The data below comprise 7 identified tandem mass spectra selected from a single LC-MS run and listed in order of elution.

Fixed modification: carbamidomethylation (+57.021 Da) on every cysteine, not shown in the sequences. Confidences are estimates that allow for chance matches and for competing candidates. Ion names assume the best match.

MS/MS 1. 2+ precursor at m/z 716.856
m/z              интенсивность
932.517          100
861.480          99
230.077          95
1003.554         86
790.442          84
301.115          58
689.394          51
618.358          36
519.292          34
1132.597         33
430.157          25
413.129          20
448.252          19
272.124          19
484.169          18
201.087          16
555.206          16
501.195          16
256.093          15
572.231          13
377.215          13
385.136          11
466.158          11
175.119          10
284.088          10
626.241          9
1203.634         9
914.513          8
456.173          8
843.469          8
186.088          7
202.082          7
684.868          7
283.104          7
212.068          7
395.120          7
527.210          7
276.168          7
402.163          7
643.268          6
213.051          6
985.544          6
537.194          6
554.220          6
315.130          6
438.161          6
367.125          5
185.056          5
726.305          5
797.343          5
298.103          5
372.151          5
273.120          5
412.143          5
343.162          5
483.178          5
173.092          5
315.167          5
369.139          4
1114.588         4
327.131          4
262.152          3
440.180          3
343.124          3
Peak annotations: y1+ at 175.12 | y2+ at 276.17 | y3+ at 377.22 | y4+ at 448.25 | y5+ at 519.29 | y6+ at 618.36 | y7+ at 689.39 | y8+ at 790.44 | y9+ at 861.48 | y10+ at 932.52 | y11+ at 1003.55 | y12+ at 1132.60 | y13+ at 1203.63 | b2+ at 230.08 | b3+ at 301.12 | b4+ at 430.16 | b5+ at 501.20 | b6+ at 572.23 | b7+ at 643.27 | y9-H2O+ at 843.47 | y10-H2O+ at 914.51 | y11-H2O+ at 985.54 | y12-H2O+ at 1114.59 | b2-H2O+ at 212.07 | b2-NH3+ at 213.05 | b3-H2O+ at 283.10 | b3-NH3+ at 284.09 | b4-H2O+ at 412.14 | b4-NH3+ at 413.13 | b5-NH3+ at 484.17 | b6-H2O+ at 554.22 | b6-NH3+ at 555.21 | b7-NH3+ at 626.24 | b8-H2O+ at 726.31 | b9-H2O+ at 797.34 | a2+ at 202.08 | a3+ at 273.12 | a4+ at 402.16 | internal AT at 173.09 | internal NA at 186.09 | internal AE at 201.09 | internal AEA at 272.12 | internal NAE at 315.13 | internal AAAT at 315.17 | internal AEAA at 343.16
Likeliest peptide: DNAEAAATAVAATTR, 0.99

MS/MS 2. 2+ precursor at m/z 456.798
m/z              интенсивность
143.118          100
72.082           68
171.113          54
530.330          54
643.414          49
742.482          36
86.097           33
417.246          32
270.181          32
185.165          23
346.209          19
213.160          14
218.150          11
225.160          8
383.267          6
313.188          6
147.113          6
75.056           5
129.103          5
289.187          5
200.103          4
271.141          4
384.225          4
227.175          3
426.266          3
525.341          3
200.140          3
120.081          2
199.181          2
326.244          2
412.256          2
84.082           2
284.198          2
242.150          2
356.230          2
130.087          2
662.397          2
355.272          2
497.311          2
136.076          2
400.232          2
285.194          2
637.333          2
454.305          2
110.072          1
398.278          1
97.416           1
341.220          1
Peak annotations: y1+ at 147.11 | y2+ at 218.15 | y3+ at 289.19 | y4+ at 346.21 | y5+ at 417.25 | y6+ at 530.33 | y7+ at 643.41 | y8+ at 742.48 | b2+ at 171.11 | b3+ at 270.18 | b4+ at 383.27 | y1-H2O+ at 129.10 | y1-NH3+ at 130.09 | y2-H2O+ at 200.14 | a2+ at 143.12 | a4+ at 355.27 | internal IV-CO at 185.17 | internal LL-CO at 199.18 | internal AGA at 200.10 | internal IV at 213.16 | internal LL at 227.18 | internal LAG at 242.15 | internal AGAA at 271.14 | internal LAGA at 313.19 | internal IVL at 326.24 | Imm-V at 72.08 | Imm-K-NH3 at 84.08 | Imm-L/I at 86.10
Likeliest peptide: GIVLLAGAAK, 0.99

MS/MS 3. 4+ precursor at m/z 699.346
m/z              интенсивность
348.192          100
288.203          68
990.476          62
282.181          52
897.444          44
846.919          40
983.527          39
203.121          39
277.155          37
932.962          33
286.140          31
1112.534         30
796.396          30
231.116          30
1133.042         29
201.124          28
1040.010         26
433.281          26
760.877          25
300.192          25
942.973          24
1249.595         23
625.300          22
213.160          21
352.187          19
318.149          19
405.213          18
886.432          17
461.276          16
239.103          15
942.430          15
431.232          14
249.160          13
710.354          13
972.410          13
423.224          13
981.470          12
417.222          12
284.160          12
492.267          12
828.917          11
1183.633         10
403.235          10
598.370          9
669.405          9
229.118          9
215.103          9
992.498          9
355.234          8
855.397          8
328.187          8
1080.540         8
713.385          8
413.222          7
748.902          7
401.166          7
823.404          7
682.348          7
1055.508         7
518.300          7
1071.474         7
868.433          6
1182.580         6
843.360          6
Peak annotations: y2+ at 288.20 | y3+ at 403.24 | y7+ at 855.40 | y8+ at 942.43 | y9+ at 1055.51 | y10+ at 1112.53 | y11+ at 1249.60 | y11++ at 625.30 | y13++ at 710.35 | y14++ at 760.88 | y15++ at 796.40 | y16++ at 846.92 | y17++ at 897.44 | y18++ at 932.96 | y19++ at 990.48 | y20++ at 1040.01 | y22++ at 1133.04 | y23++ at 1182.58 | b2+ at 201.12 | b3+ at 300.19 | b4+ at 431.23 | y19-H2O++ at 981.47 | b3-H2O+ at 282.18 | b4-H2O+ at 413.22 | internal VM-CO at 203.12 | internal VD at 215.10 | internal EV at 229.12 | internal VM at 231.12 | internal VGE at 286.14 | internal SVM at 318.15 | internal GEVD at 401.17 | internal SVMV at 417.22
Likeliest peptide: ISVMVGEVDATTATGIHGLSGEHEDIR, 0.99

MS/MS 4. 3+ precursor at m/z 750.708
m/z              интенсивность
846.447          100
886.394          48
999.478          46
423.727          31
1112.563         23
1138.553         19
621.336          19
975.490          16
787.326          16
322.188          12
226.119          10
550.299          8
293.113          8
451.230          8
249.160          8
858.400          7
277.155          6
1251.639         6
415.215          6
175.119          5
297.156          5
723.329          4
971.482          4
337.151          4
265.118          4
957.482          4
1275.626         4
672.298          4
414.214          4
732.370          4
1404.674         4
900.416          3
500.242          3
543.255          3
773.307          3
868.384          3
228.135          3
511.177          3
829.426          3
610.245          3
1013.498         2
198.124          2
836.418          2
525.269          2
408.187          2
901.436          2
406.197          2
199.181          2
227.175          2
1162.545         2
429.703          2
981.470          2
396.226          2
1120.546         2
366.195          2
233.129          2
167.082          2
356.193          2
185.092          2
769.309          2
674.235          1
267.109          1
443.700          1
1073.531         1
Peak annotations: y1+ at 175.12 | y2+ at 322.19 | y3+ at 451.23 | y3++ at 226.12 | y4+ at 550.30 | y5+ at 621.34 | y7+ at 846.45 | y7++ at 423.73 | y8+ at 975.49 | y9+ at 1138.55 | y10+ at 1251.64 | b2+ at 277.16 | b3+ at 414.21 | b4+ at 543.26 | b5+ at 672.30 | b6+ at 787.33 | b7+ at 886.39 | b7++ at 443.70 | b8+ at 999.48 | b8++ at 500.24 | b9+ at 1112.56 | b10+ at 1275.63 | b11+ at 1404.67 | y6-H2O++ at 366.20 | y7-NH3+ at 829.43 | y7-NH3++ at 415.22 | y8-H2O+ at 957.48 | y9-H2O+ at 1120.55 | b6-H2O+ at 769.31 | b7-H2O+ at 868.38 | b8-H2O+ at 981.47 | a2+ at 249.16 | a7+ at 858.40 | a8+ at 971.48 | internal IL-CO at 199.18 | internal IL at 227.18 | internal YE-CO at 265.12 | internal HE at 267.11 | internal YE at 293.11 | internal PQA at 297.16 | internal PQAV at 396.23 | internal LYE at 406.20 | internal HEED at 511.18 | internal PQAVE at 525.27
Likeliest peptide: LYHEEDVILYEPQAVEFR, 0.99

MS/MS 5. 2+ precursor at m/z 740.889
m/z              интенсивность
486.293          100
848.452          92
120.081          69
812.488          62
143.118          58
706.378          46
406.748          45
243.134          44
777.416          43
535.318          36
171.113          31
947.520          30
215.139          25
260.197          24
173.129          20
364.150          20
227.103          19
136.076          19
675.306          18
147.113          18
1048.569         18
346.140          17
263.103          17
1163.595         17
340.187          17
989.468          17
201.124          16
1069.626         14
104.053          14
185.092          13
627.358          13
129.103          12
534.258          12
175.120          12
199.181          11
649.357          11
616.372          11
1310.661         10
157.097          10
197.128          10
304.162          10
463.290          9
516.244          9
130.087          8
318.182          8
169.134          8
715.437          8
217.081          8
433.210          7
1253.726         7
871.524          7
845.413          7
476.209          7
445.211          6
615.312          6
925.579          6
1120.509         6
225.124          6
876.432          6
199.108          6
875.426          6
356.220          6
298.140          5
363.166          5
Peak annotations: y1+ at 147.11 | y2+ at 260.20 | y4+ at 486.29 | y5+ at 649.36 | y6+ at 706.38 | y7+ at 777.42 | y8+ at 848.45 | y9+ at 947.52 | y10+ at 1048.57 | y11+ at 1163.60 | y12+ at 1310.66 | b2+ at 171.11 | b3+ at 318.18 | b4+ at 433.21 | b5+ at 534.26 | y1-H2O+ at 129.10 | y1-NH3+ at 130.09 | b5-H2O+ at 516.24 | b6-H2O+ at 615.31 | a2+ at 143.12 | internal PE-CO at 199.11 | internal EI-CO at 215.14 | internal DT at 217.08 | internal EI-H2O at 225.12 | internal PE at 227.10 | internal EI at 243.13 | internal FD at 263.10 | internal PEI at 340.19 | internal FDT-H2O at 346.14 | internal AAGY at 363.17 | internal FDT at 364.15 | Imm-F at 120.08 | Imm-Y at 136.08
Likeliest peptide: GIFDTVAAGYPEIK, 0.99
Looks chimeric with: TVMSEMGYAMMGSGIAQGEDR, 3+, precursor 740.99. Ions: y1+ at 175.12 | b2+ at 201.12 | y4+ at 476.21 | y6+ at 675.31 | y8+ at 845.41 | y10+ at 989.47 | y11+ at 1120.51

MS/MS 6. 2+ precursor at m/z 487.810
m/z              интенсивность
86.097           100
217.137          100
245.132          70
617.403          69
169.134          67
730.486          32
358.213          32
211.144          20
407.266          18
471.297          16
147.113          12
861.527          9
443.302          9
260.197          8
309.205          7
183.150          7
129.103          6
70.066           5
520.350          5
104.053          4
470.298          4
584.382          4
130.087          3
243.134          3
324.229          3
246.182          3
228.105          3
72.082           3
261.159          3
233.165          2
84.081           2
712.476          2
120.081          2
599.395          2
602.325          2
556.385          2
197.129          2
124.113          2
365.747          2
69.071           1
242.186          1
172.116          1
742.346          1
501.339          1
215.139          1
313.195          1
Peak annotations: y1+ at 147.11 | y2+ at 260.20 | y3+ at 407.27 | y4+ at 520.35 | y5+ at 617.40 | y5++ at 309.21 | y6+ at 730.49 | y6++ at 365.75 | y7+ at 861.53 | b2+ at 245.13 | b3+ at 358.21 | y1-H2O+ at 129.10 | y1-NH3+ at 130.09 | y2-H2O+ at 242.19 | a2+ at 217.14 | internal IP-CO at 183.15 | internal IP at 211.14 | internal LF-CO at 233.17 | internal LF at 261.16 | internal IPL at 324.23 | internal IPLF at 471.30 | Imm-P at 70.07 | Imm-K-NH3 at 84.08 | Imm-L/I at 86.10 | Imm-M at 104.05 | Imm-F at 120.08
Likeliest peptide: LMIPLFLK, 0.99

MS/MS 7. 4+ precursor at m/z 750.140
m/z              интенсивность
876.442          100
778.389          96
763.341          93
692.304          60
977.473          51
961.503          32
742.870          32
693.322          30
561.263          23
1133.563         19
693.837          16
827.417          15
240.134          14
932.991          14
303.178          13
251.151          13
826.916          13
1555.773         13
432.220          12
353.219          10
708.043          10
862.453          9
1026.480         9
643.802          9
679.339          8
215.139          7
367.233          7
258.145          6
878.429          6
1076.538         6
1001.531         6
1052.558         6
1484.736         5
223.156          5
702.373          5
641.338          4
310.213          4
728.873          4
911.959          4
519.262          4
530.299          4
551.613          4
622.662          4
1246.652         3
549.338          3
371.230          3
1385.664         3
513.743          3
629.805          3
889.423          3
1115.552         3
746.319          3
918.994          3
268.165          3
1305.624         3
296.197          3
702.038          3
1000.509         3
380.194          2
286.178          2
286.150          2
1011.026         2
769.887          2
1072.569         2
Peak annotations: y2+ at 303.18 | y3+ at 432.22 | y4+ at 561.26 | y5+ at 692.30 | y6+ at 763.34 | y8+ at 977.47 | y9+ at 1076.54 | y10+ at 1133.56 | y11+ at 1246.65 | b2+ at 251.15 | b3+ at 380.19 | b7+ at 889.42 | b8+ at 1026.48 | b8++ at 513.74 | b10++ at 643.80 | b11+ at 1385.66 | b12+ at 1484.74 | b12++ at 742.87 | b13+ at 1555.77 | b13++ at 778.39 | b13+++ at 519.26 | b14++ at 826.92 | b14+++ at 551.61 | b16++ at 932.99 | b17++ at 961.50 | b17+++ at 641.34 | b19+++ at 708.04 | y2-NH3+ at 286.15 | y6-NH3+ at 746.32 | y10-H2O+ at 1115.55 | b19-H2O++ at 1052.56 | a2+ at 223.16 | internal TL at 215.14 | internal GVT-H2O at 240.13 | internal GVT at 258.15 | internal VAP at 268.17 | internal TLA at 286.18 | internal PVL at 310.21 | internal VVAP at 367.23 | internal LGVT at 371.23 | internal PYVVA at 530.30 | b14++ M+1 at 827.42
Likeliest peptide: HLEFFNTHPYVVAPVLGVTLAMEEQR, 0.99

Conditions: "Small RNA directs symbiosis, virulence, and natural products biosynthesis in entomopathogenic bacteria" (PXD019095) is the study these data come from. Derived from Photorhabdus laumondii. Protease for the digest: trypsin. Spectrometer: Q Exactive.